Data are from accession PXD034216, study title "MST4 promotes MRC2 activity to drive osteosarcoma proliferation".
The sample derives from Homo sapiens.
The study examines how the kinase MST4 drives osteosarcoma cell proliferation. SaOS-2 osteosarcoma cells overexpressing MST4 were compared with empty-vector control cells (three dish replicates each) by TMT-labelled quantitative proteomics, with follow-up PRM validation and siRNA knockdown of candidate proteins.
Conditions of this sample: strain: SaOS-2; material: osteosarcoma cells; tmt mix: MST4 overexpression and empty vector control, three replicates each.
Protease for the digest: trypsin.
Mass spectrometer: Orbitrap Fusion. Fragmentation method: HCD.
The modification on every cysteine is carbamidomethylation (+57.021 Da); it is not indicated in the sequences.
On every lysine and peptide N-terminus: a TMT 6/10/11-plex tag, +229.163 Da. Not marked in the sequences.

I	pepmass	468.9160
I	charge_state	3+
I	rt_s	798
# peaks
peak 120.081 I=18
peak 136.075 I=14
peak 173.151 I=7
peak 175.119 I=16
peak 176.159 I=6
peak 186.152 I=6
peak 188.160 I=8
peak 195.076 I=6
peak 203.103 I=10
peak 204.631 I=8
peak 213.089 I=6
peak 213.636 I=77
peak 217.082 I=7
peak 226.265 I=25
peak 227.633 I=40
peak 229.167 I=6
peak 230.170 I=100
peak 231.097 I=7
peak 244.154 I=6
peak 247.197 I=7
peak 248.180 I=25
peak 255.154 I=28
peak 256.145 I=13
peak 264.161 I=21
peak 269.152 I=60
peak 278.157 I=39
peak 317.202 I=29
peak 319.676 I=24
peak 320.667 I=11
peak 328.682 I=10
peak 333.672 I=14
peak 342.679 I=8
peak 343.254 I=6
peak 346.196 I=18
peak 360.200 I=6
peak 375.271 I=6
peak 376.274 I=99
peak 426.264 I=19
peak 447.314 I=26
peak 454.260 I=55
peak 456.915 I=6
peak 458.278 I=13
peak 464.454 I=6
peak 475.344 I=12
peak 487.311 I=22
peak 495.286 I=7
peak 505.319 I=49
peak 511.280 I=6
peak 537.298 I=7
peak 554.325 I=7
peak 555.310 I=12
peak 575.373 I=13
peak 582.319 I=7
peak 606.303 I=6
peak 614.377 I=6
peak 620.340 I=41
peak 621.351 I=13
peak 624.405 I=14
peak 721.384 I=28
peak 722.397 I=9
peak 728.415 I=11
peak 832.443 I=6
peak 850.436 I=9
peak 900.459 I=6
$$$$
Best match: SHTETDEK - 99%
Mods: only the fixed ones; Formula: C53[13C]8H99N13[15N]2O22; Mass error: -2.6 ppm; Intensity explained: 54%; Bonds covered: 7 of 7; From protein: PHD finger protein 21A (PHF21A, Q96BD5); Protein's organism: Homo sapiens; Neutral mass: 1403.726 Da; Order not shown by the fragments: none
Ions assigned: {"y1 +K": 376.274, "y2 +E": 505.319, "y3 +D": 620.340, "y4 +T": 721.384, "y5 +E": 850.436, "b1 +S": 317.202, "b2 +H": 454.260, "b2²⁺": 227.633, "b3 +T": 555.310, "b3²⁺": 278.157, "b4²⁺ +E": 342.679, "y2-H2O": 487.311, "y2-H2O²⁺": 244.154, "b3-H2O": 537.298, "b3-H2O²⁺": 269.152, "b4-H2O²⁺": 333.672, "a2": 426.264, "int(TE-CO)": 203.103, "int(TD)": 217.082, "int(TE)": 231.097, "cleaved tag": 230.170}